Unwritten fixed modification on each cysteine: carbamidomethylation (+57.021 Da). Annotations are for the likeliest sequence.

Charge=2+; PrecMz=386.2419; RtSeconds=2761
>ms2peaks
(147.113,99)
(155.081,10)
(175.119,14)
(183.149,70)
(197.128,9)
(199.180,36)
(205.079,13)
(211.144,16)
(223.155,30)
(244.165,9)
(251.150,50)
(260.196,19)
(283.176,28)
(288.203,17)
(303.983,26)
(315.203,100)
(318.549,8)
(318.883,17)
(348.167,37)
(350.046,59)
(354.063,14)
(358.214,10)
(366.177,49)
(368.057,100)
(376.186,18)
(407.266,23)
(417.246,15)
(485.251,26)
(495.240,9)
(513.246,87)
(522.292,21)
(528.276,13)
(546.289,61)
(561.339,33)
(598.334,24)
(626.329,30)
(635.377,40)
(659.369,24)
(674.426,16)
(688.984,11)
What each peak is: {"y1": 147.113, "a2": 183.149, "b2": 211.144, "y3": 315.203, "b3": 358.214, "y5": 561.339, "y6": 674.426}
Suggested sequence: PIFVPAK (low, 60%); anything else (low, 40%)
Observed mass: 770.469 Da

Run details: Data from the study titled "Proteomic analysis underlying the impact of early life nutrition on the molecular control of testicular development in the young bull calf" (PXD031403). Species sampled: Bos taurus. The sample: material: testes parenchyma. Protease: trypsin. MS instrument: Q Exactive | fragmentation: HCD.